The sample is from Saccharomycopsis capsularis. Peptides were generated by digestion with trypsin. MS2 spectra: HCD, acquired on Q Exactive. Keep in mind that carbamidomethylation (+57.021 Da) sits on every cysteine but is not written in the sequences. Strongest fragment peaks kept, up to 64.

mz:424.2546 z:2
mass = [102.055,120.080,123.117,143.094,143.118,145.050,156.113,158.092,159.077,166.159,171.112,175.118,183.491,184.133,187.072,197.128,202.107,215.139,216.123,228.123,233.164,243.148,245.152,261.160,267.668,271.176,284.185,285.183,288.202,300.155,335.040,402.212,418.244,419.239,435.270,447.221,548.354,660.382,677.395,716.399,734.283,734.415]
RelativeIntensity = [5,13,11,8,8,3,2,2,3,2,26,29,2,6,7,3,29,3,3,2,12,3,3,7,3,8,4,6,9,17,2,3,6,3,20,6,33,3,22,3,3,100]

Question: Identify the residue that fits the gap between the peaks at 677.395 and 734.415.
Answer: The peaks are 57.020 apart, matching glycine (G) with residue mass 57.021.

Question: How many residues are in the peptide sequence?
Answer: A total of 7 residues.

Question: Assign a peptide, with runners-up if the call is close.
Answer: IGEIFIR, secure

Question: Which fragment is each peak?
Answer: 734.415 y6, 548.354 y4, 175.118 y1, 171.112 b2, 677.395 y5, 435.270 y3, 300.155 b3, 120.080 F immonium, 233.164 internal IF-CO, 288.202 y2, 143.118 a2, 271.176 y2-NH3, 187.072 internal GE, 261.160 internal IF, 418.244 y3-NH3, 447.221 internal GEIF, 102.055 E immonium, 159.077 internal GE-CO, 158.092 y1-NH3

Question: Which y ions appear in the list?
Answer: y1, y2, y3, y4, y5 and y6.

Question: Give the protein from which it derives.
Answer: Sm protein F (DASC09_010660, A0AAV5QG99, Saccharomycopsis crataegensis), residues 79 to 85.

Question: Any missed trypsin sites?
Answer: It has none.